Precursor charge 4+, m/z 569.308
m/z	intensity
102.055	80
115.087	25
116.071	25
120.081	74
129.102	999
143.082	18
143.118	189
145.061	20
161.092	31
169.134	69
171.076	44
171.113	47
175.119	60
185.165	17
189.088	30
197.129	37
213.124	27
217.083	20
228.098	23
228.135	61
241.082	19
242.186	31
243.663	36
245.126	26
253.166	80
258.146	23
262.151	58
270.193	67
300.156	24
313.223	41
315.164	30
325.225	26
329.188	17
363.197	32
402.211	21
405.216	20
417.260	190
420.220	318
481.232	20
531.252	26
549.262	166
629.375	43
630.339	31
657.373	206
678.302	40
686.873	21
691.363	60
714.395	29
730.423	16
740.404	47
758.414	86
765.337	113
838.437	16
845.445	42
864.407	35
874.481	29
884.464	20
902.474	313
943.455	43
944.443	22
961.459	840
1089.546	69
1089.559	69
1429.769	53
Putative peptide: IRFPE[Methyl]TSGIGIKPVSEEGTSR
How sure: 0.85
Lower-ranked matches: other, probability 0.15
Formula: C99H164N28O33
Calculated monoisotopic mass: 2273.2016 Da
Matched intensity: 73%
Cleavages seen: 17 of 20
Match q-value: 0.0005
Source protein: Isocitrate dehydrogenase [NADP] (icd, P39126)
Residues: 179-199
Taxon: Bacillus subtilis
Measured neutral mass: 2273.203 Da
Order taken from the database: I1-R2, P4-E5, G10-I11
Ions assigned: 102.055 is imm E, 120.081 is imm F, 143.118 is int. GI-CO, 145.061 is int. SG, 161.092 is int. TS-CO, 169.134 is int. PV-CO, 171.076 is int. TS-H2O, 171.113 is int. GI, 175.119 is y1, 189.088 is int. TS, 197.129 is int. PV, 217.083 is int. SE, 228.135 is int. GIG, 242.186 is int. IK, 245.126 is y2-NH3, 253.166 is b2-NH3, 258.146 is int. SGI, 262.151 is y2, 270.193 is b2, 315.164 is int. SGIG, 325.225 is int. KPV, 329.188 is b5++, 363.197 is y3, 402.211 is y4-H2O, 417.260 is b3, 420.220 is y4, 481.232 is y9++, 531.252 is y5-H2O, 549.262 is y5, 629.375 is a5, 630.339 is y12++, 657.373 is b5, 678.302 is y6, 686.873 is y13++, 730.423 is a6, 740.404 is b6-H2O, 758.414 is b6, 765.337 is y7, 845.445 is b7, 864.407 is y8, 874.481 is a8, 884.464 is b8-H2O, 902.474 is b8, 943.455 is y9-H2O, 944.443 is y9-NH3, 961.459 is y9, 1089.559 is y10, 1429.769 is y14

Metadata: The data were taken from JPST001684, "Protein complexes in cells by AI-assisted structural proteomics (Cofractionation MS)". Taxonomy: Bacillus subtilis subsp. subtilis str. 168. The sample: strain: 168. The digest was prepared with trypsin. The spectra were recorded on Q Exactive.